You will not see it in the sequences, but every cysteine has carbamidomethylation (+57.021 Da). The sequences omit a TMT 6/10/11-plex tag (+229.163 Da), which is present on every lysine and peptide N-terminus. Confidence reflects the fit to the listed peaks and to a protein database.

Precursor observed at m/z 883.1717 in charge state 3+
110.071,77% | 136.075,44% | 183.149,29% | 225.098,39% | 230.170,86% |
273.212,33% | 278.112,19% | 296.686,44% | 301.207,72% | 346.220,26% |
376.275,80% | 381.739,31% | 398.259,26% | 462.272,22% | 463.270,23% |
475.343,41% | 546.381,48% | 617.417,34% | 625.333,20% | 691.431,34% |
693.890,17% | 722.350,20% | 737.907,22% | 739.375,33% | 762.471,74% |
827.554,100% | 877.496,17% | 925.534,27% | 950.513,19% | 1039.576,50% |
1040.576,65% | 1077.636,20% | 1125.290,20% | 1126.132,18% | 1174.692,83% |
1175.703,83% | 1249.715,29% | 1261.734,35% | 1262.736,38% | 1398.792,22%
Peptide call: APPPVAYNPIHSPSYPLAAVK
Probability correct: 99%
PTMs: only the fixed ones
Calculated mass: 2646.4939 Da
Error: -0.3 ppm
Explained intensity: 81%
Bond coverage: 14 of 20
Protein match: PDZ domain-containing protein (SYNPO2, A0ABI7XM53)
Residues: 919-939
Species: Felis catus
Measured neutral mass: 2646.493 Da
Order taken from the database: P3-V5, P9-I10, P13-Y15, P16-L17
Peaks accounted for: 827.554: y6, 230.170: cleaved tag, 1174.692: y9, 1175.703: y9 M+1, 376.275: y1, 110.071: imm. H, 762.471: b6, 301.207: b1, 1040.576: b8 M+1, 1039.576: b8, 546.381: y3, 136.075: imm. Y, 475.343: y2, 225.098: internal HS, 1262.736: y10 M+1, 1261.734: y10, 617.417: y4, 691.431: b5, 273.212: a1, 1249.715: b10, 925.534: b7, 398.259: b2, 1398.792: y11, 462.272: internal PPPVA, 625.333: internal PPPVAY, 278.112: internal YN, 693.890: b11 2+, 877.496: p-NH3 3+

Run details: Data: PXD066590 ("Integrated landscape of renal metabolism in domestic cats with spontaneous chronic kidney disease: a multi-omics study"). Sample species: Felis catus. The protease here was trypsin. For these measurements the instrument was Orbitrap Fusion Lumos.